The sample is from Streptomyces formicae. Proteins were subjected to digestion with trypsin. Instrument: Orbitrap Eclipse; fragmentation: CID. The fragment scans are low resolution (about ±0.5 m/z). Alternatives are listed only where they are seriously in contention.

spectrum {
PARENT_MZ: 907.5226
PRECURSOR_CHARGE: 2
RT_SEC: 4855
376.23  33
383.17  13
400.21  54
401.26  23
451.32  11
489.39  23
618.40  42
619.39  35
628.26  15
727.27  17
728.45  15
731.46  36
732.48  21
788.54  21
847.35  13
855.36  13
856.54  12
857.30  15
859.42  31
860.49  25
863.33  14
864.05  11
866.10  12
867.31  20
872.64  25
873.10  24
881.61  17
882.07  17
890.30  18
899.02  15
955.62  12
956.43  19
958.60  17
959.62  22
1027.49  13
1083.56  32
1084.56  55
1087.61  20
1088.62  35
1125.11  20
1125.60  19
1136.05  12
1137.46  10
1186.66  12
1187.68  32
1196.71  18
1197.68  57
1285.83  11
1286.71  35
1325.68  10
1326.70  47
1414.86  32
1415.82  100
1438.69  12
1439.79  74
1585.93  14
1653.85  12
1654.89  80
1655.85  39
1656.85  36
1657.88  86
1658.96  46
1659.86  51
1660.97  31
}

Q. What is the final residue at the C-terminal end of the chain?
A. R, arginine.

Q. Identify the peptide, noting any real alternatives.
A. [+304.2071]-ALELGAVEVVEPGAR
Posterior probability: 99%

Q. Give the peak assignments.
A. 400.21 y(4), 618.40 b(3), 731.46 b(4), 376.23 b(1), 1083.56 y(11), 1414.86 b(11), 859.42 b(6), 489.39 b(2), 732.48 b(4) 13C, 788.54 b(5), 1087.61 b(8), 1196.71 y(12), 958.60 b(7), 727.27 y(7), 628.26 y(6), 383.17 y(4)-NH3, 1438.69 y(14), 955.62 y(9), 1186.66 b(9), 1285.83 b(10), 1325.68 y(13)